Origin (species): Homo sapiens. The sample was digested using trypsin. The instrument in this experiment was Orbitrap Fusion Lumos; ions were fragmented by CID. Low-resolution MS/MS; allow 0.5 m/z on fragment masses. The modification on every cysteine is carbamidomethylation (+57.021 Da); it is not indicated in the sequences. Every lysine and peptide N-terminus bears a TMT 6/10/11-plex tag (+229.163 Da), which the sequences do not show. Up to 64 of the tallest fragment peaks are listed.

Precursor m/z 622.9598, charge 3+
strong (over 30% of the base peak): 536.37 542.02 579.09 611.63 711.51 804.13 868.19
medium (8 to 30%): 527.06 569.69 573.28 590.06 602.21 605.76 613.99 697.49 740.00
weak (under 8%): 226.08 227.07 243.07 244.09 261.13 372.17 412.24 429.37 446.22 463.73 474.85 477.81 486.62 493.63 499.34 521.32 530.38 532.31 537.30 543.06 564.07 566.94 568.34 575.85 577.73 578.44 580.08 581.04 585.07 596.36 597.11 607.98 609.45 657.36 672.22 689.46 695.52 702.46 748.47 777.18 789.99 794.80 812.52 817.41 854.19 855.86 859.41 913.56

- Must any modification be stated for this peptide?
  No, none.

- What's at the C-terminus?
  Asparagine, written N.

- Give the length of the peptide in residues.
  Its length is 13 residues.

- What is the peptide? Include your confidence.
  IWQCHSHGWGQQN
ID confidence: confident, 99%

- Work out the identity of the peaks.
  243.07,y2-H2O
244.09,y2-NH3
261.13,y2
477.81,b5 2+
521.32,b6 2+
536.37,b11 3+
573.28,b12-H2O 3+ or b12-NH3 3+
579.09,b12 3+
590.06,b7 2+
605.76,y10 2+
689.46,y6
711.51,b9 2+
740.00,b10 2+
804.13,b11 2+
817.41,b4
868.19,b12 2+

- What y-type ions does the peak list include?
  y2, y6 and y10.